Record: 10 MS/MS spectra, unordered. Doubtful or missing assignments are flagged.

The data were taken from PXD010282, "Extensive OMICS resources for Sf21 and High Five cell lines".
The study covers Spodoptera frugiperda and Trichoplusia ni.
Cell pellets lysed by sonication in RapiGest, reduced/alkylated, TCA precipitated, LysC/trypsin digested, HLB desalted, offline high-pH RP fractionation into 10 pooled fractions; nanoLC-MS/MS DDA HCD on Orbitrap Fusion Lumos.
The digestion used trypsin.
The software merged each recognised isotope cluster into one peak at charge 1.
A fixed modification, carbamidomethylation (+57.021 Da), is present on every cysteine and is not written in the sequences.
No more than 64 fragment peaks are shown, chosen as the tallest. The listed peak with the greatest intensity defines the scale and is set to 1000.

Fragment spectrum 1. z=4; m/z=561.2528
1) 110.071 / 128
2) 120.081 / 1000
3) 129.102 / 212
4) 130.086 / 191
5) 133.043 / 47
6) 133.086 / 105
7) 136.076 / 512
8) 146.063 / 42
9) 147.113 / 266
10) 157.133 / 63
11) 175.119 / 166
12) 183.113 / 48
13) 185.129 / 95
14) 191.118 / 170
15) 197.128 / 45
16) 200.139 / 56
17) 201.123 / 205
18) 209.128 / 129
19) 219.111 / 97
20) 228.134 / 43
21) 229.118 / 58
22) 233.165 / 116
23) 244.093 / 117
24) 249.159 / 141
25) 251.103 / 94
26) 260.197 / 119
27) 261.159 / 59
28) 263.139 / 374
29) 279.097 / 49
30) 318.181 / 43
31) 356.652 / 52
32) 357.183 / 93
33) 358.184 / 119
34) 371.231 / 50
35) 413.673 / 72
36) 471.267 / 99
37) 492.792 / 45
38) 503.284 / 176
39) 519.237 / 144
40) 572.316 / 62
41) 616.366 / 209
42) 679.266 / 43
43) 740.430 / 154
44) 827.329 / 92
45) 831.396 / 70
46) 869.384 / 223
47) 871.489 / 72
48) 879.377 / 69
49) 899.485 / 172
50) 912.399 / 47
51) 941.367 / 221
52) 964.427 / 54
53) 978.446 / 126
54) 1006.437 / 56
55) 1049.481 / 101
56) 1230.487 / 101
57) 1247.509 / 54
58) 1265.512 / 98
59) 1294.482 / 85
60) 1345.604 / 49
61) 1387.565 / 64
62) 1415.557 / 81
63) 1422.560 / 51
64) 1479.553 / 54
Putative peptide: LYDISSSM[Oxidation]VEDQGFLDQLK plus a calcium ion in place of two protons (+37.947 Da), site not determined
Match probability: 0.40
Assigned peaks: 147.113 [y1], 260.197 [y2], 503.284 [y4], 616.366 [y5], 1294.482 [b11], 1479.553 [b13], 129.102 [y1-H2O], 130.086 [y1-NH3], 371.231 [y3-NH3], 1230.487 [b11-CH4SO], 1415.557 [b13-CH4SO], 249.159 [a2], 318.181 [GFL internal], 120.081 [F immonium], 136.076 [Y immonium]

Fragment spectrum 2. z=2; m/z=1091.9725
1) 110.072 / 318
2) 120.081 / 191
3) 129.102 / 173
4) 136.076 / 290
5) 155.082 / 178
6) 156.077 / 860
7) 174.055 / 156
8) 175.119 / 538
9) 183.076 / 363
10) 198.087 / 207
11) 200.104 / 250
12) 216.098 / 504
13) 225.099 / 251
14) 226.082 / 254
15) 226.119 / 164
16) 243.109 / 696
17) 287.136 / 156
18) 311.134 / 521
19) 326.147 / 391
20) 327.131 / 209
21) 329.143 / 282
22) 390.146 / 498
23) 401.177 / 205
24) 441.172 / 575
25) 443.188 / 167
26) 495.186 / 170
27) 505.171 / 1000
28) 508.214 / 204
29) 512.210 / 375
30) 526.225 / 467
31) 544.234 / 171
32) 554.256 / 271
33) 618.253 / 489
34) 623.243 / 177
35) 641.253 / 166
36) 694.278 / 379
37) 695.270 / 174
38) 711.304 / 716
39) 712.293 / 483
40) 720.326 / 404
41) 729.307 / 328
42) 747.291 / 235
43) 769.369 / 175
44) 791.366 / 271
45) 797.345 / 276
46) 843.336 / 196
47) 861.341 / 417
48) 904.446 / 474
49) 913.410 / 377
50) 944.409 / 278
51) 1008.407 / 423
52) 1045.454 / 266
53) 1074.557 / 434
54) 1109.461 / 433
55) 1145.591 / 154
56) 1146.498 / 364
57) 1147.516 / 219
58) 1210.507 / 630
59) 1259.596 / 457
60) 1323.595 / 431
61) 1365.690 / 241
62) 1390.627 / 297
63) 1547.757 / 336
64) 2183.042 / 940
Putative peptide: EAQNTNAMLTTFNEIDM[Oxidation]SH
Match probability: 0.99
Calculated mass: 2181.9307 Da; Stretches of unproven order: E1-Q3, N6-A7
Assigned peaks: 156.077 [y1], 243.109 [y2], 390.146 [y3], 505.171 [y4], 618.253 [y5], 747.291 [y6], 861.341 [y7], 1008.407 [y8], 1109.461 [y9], 1210.507 [y10], 1323.595 [y11], 329.143 [b3], 443.188 [b4], 544.234 [b5], 729.307 [b7], 225.099 [y2-H2O], 326.147 [y3-CH4SO], 441.172 [y4-CH4SO], 554.256 [y5-CH4SO], 797.345 [y7-CH4SO], 944.409 [y8-CH4SO], 1045.454 [y9-CH4SO], 1259.596 [y11-CH4SO], 1390.627 [y12-CH4SO], 183.076 [b2-H2O], 311.134 [b3-H2O], 526.225 [b5-H2O], 641.253 [b6-NH3], 711.304 [b7-H2O], 712.293 [b7-NH3], 843.336 [b8-NH3], 198.087 [NT-H2O internal], 200.104 [AQ internal], 216.098 [NT internal], 287.136 [TNA internal], 401.177 [NTNA internal], 110.072 [H immonium], 120.081 [F immonium]

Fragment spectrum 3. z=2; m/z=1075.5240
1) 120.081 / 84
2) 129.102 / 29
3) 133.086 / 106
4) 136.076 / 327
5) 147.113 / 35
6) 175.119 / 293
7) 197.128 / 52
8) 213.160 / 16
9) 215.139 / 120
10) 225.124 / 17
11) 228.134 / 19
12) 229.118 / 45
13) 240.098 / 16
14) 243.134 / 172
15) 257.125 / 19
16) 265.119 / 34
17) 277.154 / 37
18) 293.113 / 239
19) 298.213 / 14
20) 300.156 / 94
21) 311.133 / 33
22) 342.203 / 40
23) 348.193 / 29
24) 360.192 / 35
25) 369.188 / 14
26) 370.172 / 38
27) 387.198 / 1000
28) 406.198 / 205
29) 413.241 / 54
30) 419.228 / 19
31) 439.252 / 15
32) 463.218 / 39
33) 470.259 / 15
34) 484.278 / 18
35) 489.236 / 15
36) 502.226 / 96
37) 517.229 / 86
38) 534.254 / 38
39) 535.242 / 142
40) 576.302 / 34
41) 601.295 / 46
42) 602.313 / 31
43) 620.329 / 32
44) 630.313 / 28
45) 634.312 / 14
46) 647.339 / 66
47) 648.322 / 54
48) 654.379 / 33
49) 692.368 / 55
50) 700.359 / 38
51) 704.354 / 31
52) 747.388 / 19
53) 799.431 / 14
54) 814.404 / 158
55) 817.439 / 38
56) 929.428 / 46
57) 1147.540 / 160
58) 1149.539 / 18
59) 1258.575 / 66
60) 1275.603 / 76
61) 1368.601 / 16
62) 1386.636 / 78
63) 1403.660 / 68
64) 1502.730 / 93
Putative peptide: ELYELVQQAFN[Deamidated]NVVDPDR
Match probability: 0.98
Calculated mass: 2149.0328 Da; Stretches of unproven order: E1-L2, A9-F10, P16-D17
Assigned peaks: 175.119 [y1], 387.198 [y3], 502.226 [y4], 601.295 [y5], 700.359 [y6], 814.404 [y7], 929.428 [y8], 1147.540 [y10], 1275.603 [y11], 1403.660 [y12], 1502.730 [y13], 243.134 [b2], 406.198 [b3], 535.242 [b4], 648.322 [b5], 747.388 [b6], 369.188 [y3-H2O], 370.172 [y3-NH3], 1258.575 [y11-NH3], 1386.636 [y12-NH3], 225.124 [b2-H2O], 517.229 [b4-H2O], 630.313 [b5-H2O], 215.139 [a2], 620.329 [a5], 213.160 [LV internal], 228.134 [VQ internal], 257.125 [QQ internal], 265.119 [YE-CO internal], 277.154 [LY internal], 293.113 [YE internal], 342.203 [ELV internal], 470.259 [ELVQ internal], 120.081 [F immonium], 136.076 [Y immonium]

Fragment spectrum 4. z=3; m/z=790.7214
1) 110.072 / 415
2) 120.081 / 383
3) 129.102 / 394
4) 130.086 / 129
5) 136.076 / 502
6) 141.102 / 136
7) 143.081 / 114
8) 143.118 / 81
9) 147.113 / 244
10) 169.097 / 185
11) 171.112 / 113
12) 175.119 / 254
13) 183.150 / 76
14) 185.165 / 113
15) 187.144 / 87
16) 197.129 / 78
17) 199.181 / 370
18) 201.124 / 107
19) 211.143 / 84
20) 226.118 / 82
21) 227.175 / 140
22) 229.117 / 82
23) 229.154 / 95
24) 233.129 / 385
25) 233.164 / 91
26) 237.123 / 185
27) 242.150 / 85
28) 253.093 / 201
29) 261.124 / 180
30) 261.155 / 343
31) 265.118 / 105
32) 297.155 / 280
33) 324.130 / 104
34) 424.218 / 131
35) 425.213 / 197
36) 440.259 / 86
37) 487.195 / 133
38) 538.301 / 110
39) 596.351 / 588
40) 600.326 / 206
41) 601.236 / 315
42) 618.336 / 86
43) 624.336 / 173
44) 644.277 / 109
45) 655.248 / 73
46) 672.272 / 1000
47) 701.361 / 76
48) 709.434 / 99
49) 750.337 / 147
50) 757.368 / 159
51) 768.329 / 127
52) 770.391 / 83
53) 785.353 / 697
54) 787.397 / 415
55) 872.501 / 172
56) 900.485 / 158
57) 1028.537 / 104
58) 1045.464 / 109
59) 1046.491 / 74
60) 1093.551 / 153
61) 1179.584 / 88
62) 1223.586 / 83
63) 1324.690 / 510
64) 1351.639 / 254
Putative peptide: HDAYNALPYPAQQLYSLYNK via the M+1 peak
Match probability: 0.99
Calculated mass: 2368.1488 Da; Stretches of unproven order: H1-D2, P8-Y9, P10-Q12, S16-L17
Assigned peaks: 147.113 [y1], 261.155 [y2], 424.218 [y3], 624.336 [y5], 787.397 [y6], 900.485 [y7], 1028.537 [y8], 1324.690 [y11], 253.093 [b2], 324.130 [b3], 487.195 [b4], 601.236 [b5], 672.272 [b6], 785.353 [b7], 1045.464 [b9], 129.102 [y1-H2O], 130.086 [y1-NH3], 655.248 [b6-NH3], 768.329 [b7-NH3], 1046.491 [b18-NH3++], 644.277 [a6], 141.102 [PA-CO internal], 169.097 [PA internal], 183.150 [LP-CO internal], 201.124 [SL internal], 211.143 [LP internal], 233.129 [PY-CO internal], 242.150 [QL internal], 261.124 [PY internal], 297.155 [PAQ internal], 425.213 [PAQQ internal], 538.301 [PAQQL internal], 701.361 [PAQQLY internal], 110.072 [H immonium], 136.076 [Y immonium]

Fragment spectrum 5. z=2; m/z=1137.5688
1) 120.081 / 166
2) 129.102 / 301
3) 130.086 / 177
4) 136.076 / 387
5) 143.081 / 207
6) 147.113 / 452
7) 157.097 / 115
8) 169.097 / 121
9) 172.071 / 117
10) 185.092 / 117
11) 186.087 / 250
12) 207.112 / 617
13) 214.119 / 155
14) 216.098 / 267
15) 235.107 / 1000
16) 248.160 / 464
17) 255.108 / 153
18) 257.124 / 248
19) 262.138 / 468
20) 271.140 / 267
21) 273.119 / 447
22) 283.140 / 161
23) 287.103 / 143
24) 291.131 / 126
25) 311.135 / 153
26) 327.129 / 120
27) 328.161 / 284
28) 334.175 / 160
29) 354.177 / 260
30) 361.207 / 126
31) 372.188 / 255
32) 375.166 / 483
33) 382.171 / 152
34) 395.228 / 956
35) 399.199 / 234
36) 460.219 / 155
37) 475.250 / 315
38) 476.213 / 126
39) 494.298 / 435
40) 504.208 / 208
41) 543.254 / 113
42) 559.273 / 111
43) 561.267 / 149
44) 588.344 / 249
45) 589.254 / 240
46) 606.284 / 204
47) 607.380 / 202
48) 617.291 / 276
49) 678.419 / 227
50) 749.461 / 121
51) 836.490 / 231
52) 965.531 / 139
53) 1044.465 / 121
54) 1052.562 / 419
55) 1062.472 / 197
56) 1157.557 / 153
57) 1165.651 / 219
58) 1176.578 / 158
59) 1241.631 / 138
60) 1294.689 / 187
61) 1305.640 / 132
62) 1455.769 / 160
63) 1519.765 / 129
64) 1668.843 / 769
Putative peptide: AYVGNTPSW[Trp->Kynurenin]ELSESAALVFTK
Match probability: 0.85
Calculated mass: 2273.1216 Da; Stretches of unproven order: A1-Y2, G4-T6, P7-W9
Assigned peaks: 147.113 [y1], 248.160 [y2], 395.228 [y3], 494.298 [y4], 607.380 [y5], 678.419 [y6], 749.461 [y7], 836.490 [y8], 965.531 [y9], 1052.562 [y10], 1165.651 [y11], 1294.689 [y12], 1668.843 [y15], 235.107 [b2], 334.175 [b3], 606.284 [b6], 129.102 [y1-H2O], 130.086 [y1-NH3], 207.112 [a2], 143.081 [AA internal], 157.097 [VG internal], 172.071 [GN internal], 185.092 [PS internal], 216.098 [NT internal], 255.108 [GNT-H2O internal], 271.140 [VGN internal], 273.119 [GNT internal], 372.188 [VGNT internal], 375.166 [PSW[Trp->Kynurenin] internal], 476.213 [TPSW[Trp->Kynurenin] internal], 504.208 [PSW[Trp->Kynurenin]E internal], 617.291 [PSW[Trp->Kynurenin]EL internal], 120.081 [F immonium], 136.076 [Y immonium]

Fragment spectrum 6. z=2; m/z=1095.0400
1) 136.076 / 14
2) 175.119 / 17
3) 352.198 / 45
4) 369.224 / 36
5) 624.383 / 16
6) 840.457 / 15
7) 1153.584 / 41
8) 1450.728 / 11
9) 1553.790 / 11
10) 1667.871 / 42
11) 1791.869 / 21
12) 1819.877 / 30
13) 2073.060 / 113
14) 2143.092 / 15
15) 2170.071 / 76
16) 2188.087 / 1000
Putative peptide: DLYESLASRPSESELAAPPR via the M+1 peak
Match probability: 0.90
Calculated mass: 2187.0808 Da; Stretches of unproven order: L2-E4, S5-R9, P10-E12, S13-E14, L15-A17
Assigned peaks: 175.119 [y1], 369.224 [y3], 624.383 [y6], 840.457 [y8], 1153.584 [y11], 1667.871 [y16], 2073.060 [y19], 1819.877 [b17], 352.198 [y3-NH3], 1450.728 [y14-NH3], 1791.869 [a17], 2188.087 [p], 136.076 [Y immonium]

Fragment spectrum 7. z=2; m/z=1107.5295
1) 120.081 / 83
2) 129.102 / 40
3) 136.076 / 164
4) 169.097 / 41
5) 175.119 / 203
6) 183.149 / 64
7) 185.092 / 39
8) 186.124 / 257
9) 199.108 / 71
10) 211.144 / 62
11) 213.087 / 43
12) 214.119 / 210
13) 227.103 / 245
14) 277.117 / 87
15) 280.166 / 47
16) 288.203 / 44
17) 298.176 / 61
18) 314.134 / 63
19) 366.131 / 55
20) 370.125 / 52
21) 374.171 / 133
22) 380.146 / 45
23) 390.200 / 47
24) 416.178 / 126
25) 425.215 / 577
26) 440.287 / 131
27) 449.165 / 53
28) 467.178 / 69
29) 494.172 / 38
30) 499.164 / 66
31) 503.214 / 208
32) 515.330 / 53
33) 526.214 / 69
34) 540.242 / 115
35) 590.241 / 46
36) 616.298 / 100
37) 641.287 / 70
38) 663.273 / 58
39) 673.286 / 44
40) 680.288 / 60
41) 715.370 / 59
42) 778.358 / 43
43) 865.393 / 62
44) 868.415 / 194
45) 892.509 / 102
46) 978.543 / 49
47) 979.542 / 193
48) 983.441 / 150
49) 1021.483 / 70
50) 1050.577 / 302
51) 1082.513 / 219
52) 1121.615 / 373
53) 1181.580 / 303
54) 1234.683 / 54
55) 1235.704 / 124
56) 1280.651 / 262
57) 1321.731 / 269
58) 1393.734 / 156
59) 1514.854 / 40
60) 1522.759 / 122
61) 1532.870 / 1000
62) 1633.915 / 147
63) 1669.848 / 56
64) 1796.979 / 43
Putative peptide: FCADVVSVLAMGVSGSTDAAEK
Match probability: 0.60
Assigned peaks: 778.358 [y8], 865.393 [y9], 1021.483 [y11], 1522.759 [y16], 494.172 [b4], 129.102 [y1-H2O], 616.298 [y6-H2O], 120.081 [F immonium]

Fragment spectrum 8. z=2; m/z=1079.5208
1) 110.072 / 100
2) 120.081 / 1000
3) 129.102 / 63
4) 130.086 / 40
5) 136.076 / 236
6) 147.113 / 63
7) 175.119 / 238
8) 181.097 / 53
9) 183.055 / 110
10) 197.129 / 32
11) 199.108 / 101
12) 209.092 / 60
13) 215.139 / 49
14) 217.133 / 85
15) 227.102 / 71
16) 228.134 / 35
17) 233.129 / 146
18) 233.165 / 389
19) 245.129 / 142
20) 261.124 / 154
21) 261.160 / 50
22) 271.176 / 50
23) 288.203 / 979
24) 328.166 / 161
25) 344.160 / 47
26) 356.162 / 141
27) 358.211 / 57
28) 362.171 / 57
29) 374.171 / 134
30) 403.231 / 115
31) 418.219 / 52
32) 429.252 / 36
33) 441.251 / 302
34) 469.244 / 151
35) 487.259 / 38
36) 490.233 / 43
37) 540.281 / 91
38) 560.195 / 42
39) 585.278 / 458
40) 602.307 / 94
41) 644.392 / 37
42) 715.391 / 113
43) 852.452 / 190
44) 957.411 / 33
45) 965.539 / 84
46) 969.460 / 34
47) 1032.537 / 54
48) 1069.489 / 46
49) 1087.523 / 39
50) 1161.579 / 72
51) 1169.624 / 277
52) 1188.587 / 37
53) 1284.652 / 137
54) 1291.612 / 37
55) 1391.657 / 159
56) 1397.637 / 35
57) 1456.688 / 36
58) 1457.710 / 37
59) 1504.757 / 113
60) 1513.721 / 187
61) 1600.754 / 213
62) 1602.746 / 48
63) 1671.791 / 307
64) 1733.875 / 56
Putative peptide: YPYTQLTEEQMELLGWR via the M+1 peak
Match probability: 0.90
Calculated mass: 2156.0248 Da; Stretches of unproven order: Y1-P2, T4-Q5, T7-E8, Q10-E12, G15-W16
Assigned peaks: 175.119 [y1], 418.219 [y3], 644.392 [y5], 1032.537 [y8], 1161.579 [y9], 1391.657 [y11], 1504.757 [y12], 1733.875 [y14], 261.124 [b2], 233.129 [a2], 136.076 [Y immonium]

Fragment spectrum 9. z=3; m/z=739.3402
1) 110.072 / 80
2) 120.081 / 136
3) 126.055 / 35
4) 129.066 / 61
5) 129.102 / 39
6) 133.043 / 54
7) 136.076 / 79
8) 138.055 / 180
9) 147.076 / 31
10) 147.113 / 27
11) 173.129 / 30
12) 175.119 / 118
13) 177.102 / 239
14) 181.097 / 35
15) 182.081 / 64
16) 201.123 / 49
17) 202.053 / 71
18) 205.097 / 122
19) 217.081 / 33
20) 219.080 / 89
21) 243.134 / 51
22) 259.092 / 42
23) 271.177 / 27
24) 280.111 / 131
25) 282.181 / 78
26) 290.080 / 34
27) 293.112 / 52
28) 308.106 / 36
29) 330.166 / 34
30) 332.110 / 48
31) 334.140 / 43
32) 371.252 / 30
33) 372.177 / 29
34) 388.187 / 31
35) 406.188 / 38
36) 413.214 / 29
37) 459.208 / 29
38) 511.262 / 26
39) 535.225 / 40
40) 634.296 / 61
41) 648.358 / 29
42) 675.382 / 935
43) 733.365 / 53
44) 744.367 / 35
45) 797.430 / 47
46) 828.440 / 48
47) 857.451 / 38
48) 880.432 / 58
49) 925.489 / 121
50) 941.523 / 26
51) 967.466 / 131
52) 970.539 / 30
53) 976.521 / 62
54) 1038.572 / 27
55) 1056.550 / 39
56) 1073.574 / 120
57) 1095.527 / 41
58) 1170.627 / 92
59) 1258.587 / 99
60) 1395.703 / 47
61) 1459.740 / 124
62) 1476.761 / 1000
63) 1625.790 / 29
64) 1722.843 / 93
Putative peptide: GFECPTEGSSGHLLLW[Dioxidation]HEK
Match probability: 0.75
Assigned peaks: 147.113 [y1], 413.214 [y3], 744.367 [y5], 857.451 [y6], 970.539 [y7], 1395.703 [y12], 1625.790 [y14], 1722.843 [y15], 205.097 [b2], 334.140 [b3], 129.102 [y1-H2O], 177.102 [a2], 110.072 [H immonium], 120.081 [F immonium], 133.043 [C(cam) immonium]

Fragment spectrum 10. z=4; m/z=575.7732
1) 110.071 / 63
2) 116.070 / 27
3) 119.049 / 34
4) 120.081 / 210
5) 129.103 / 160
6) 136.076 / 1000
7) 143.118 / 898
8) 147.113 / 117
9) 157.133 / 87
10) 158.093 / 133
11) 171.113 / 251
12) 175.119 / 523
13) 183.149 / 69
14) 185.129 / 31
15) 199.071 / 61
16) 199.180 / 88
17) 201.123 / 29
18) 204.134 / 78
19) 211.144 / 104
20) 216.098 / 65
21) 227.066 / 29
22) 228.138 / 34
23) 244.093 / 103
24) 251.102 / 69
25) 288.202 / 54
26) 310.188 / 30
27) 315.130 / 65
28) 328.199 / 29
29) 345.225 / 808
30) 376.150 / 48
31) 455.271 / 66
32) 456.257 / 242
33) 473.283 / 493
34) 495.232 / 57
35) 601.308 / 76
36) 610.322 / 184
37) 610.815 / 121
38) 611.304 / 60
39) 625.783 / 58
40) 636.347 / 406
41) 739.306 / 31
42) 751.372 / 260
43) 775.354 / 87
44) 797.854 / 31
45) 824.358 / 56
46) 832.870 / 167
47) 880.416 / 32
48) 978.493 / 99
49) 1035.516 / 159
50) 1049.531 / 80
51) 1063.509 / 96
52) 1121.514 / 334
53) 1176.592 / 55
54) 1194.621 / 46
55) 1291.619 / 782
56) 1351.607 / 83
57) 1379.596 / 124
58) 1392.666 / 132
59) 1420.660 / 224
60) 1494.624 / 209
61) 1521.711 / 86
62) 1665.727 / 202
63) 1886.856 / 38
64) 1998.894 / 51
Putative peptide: AVNEALNSLLIDEEDYQGLR, carrying a calcium ion in place of two protons (+37.947 Da) at an undetermined site
Match probability: 0.90
Assigned peaks: 175.119 [y1], 288.202 [y2], 345.225 [y3], 473.283 [y4], 636.347 [y5], 751.372 [y6], 880.416 [y7], 171.113 [b2], 1063.509 [b10], 1176.592 [b11], 1291.619 [b12], 1420.660 [b13], 158.093 [y1-NH3], 328.199 [y3-NH3], 455.271 [y4-H2O], 456.257 [y4-NH3], 1998.894 [y17-NH3], 143.118 [a2], 1035.516 [a10], 1392.666 [a13], 157.133 [AL-CO internal], 185.129 [AL internal], 201.123 [SL internal], 136.076 [Y immonium]